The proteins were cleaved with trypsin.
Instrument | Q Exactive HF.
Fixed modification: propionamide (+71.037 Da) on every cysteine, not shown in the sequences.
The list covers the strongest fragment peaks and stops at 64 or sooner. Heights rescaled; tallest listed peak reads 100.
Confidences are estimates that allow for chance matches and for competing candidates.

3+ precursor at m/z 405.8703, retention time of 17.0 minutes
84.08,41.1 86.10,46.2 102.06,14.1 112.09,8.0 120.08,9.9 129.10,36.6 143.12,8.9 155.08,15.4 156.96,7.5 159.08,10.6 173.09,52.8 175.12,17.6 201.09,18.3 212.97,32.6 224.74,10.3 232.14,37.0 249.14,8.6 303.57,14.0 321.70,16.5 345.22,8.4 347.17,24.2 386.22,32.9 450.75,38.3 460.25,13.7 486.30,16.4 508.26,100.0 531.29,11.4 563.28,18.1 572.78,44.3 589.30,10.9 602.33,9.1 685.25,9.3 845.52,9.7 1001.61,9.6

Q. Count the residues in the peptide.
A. 10 amino acid residues.

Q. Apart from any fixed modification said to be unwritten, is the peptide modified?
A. No.

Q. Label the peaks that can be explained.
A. 175.12 y1, 486.30 y4, 321.70 y5^2, 386.22 y6^2, 450.75 y7^2, 508.26 y8^2, 572.78 y9^2, 201.09 b2, 173.09 a2, 86.10 immonium L/I, 102.06 immonium E, 112.09 immonium R-NH3

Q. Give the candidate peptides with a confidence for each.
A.
1) AEDEERPTLR, 0.99

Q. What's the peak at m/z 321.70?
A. m/z 321.70 represents y5^2, namely the last 5 residues (RPTLR), charge 2+.

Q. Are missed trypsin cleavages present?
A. The peptide contains none.

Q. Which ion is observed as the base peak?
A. At m/z 508.26 the ion is y8^2, which denotes the last 8 residues (DEERPTLR), charge 2+.